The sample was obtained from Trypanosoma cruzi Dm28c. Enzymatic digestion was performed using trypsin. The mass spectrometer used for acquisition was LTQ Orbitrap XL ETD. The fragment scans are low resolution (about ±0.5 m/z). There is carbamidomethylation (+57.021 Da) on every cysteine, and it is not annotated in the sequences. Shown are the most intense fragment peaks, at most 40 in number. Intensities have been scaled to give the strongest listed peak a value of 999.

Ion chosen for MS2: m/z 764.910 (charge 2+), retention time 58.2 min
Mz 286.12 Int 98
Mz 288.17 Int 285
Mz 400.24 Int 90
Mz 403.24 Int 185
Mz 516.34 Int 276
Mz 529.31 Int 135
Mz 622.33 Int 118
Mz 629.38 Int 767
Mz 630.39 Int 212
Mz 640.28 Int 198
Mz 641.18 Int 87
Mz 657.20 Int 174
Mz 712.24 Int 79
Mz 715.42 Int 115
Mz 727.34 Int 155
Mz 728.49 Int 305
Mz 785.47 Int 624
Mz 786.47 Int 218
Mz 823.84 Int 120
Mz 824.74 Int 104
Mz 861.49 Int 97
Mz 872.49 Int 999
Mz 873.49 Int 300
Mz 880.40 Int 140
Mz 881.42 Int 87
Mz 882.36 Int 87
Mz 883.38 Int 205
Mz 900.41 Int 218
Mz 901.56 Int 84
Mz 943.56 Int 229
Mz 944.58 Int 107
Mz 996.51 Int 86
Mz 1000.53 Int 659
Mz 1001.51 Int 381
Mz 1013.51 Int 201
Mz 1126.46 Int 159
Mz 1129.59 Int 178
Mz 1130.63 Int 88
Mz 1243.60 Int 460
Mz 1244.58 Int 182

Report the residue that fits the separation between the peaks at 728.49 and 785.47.
Delta = 56.98; match: glycine (G) (residue mass 57.02).

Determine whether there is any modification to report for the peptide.
No modification to report.

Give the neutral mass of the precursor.
Taking the proton mass 1.00728 off the m/z and then multiplying by 2 gives 1527.805 Da.

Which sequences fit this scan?
1) VWNEGASGVIIDLR [0.99]

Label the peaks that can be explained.
288.17 y2, 403.24 y3, 516.34 y4, 629.38 y5, 728.49 y6, 785.47 y7, 872.49 y8, 943.56 y9, 1000.53 y10, 1129.59 y11, 1243.60 y12, 622.33 y12++, 715.42 y13++, 286.12 b2, 400.24 b3, 529.31 b4, 657.20 b6, 900.41 b9, 1013.51 b10, 1126.46 b11, 640.28 b6-NH3, 727.34 b7-NH3, 883.38 b9-NH3, 996.51 b10-NH3, 630.39 y5 isotope, 641.18 b6-NH3 isotope, 786.47 y7 isotope, 873.49 y8 isotope, 901.56 b9 isotope, 944.58 y9 isotope, 1001.51 y10 isotope, 1130.63 y11 isotope, 1244.58 y12 isotope

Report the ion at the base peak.
m/z 872.49 corresponds to y8, i.e. the last 8 residues (SGVIIDLR), charge 1+.

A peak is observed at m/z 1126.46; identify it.
What appears at m/z 1126.46 is b11, namely the first 11 residues (VWNEGASGVII), charge 1+.

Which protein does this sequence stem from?
Uncharacterized protein (TCDM_11150, V5BA55), residues 243 to 256; the same sequence is also encoded elsewhere (other genes: 10).